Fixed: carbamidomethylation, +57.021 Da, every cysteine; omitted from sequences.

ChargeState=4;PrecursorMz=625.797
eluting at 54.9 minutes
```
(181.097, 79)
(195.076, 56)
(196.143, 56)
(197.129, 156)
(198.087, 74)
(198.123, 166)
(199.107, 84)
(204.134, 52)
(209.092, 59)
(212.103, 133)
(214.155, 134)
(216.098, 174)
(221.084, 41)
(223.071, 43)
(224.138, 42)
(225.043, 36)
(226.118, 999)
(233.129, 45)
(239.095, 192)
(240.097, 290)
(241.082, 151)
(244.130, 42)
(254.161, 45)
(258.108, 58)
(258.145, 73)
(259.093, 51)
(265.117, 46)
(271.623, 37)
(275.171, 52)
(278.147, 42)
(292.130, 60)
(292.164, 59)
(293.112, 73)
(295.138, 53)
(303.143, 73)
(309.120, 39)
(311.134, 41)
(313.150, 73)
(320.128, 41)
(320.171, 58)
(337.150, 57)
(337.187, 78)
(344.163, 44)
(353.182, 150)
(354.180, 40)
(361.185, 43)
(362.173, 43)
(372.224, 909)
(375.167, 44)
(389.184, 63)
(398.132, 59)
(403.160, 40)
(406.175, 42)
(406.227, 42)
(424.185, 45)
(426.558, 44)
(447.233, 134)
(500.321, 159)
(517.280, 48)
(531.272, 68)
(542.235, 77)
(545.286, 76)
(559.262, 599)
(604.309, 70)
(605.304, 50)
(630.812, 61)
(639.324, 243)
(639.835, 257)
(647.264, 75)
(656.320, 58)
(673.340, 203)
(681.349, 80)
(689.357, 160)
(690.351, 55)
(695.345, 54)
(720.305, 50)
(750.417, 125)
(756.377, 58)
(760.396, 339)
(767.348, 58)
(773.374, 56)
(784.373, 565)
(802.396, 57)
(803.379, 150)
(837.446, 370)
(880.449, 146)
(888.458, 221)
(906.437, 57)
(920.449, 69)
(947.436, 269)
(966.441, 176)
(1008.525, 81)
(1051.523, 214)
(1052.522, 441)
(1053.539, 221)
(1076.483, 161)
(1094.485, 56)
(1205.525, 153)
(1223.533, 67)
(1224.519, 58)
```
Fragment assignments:
275.171	y2
372.224	y3
500.321	y4
750.417	y6
837.446	y7
1052.522	y9
639.324	y11(2+)
426.558	y11(3+)
258.108	b2
802.396	b6
1094.485	b8
1223.533	b9
258.145	y2-NH3
630.812	y11-NH3(2+)
695.345	y12-NH3(2+)
240.097	b2-H2O
241.082	b2-NH3
403.160	b3-H2O
559.262	b4-H2O
656.320	b5-H2O
784.373	b6-H2O
947.436	b7-H2O
1076.483	b8-H2O
1205.525	b9-H2O
198.087	internal QS-H2O
198.123	internal PQ-CO
216.098	internal QS
226.118	internal PQ
254.161	internal RP
259.093	internal EE
265.117	internal YE-CO
292.130	internal QY
292.164	internal YK
293.112	internal YE
295.138	internal PQS-H2O
313.150	internal PQS
320.171	internal YR
389.184	internal PQY
517.280	internal YKPQ
545.286	internal QYRP
647.264	internal PQYEE
Hits:
1. EQYRPQYEEPQSQSSYKPQK (prob. 0.99)
PTMs: none
Elemental formula: C109H162N30O38
Theoretical neutral mass: 2499.1666 Da
Bonds covered: 10 of 19
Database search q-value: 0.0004
Source protein: EndoU domain-containing protein (LOC100813919, I1MVA1)
Location: 55-74
Taxon: Glycine max
Measured neutral mass: 2499.159 Da

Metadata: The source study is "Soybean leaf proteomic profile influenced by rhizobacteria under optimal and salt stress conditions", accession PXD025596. The sample under study is from Glycine max. Sample conditions: material: leaf; setting: growth chamber, vermiculite; time: 28 days after planting. Digestion enzyme: trypsin. For these measurements the instrument was Q Exactive HF.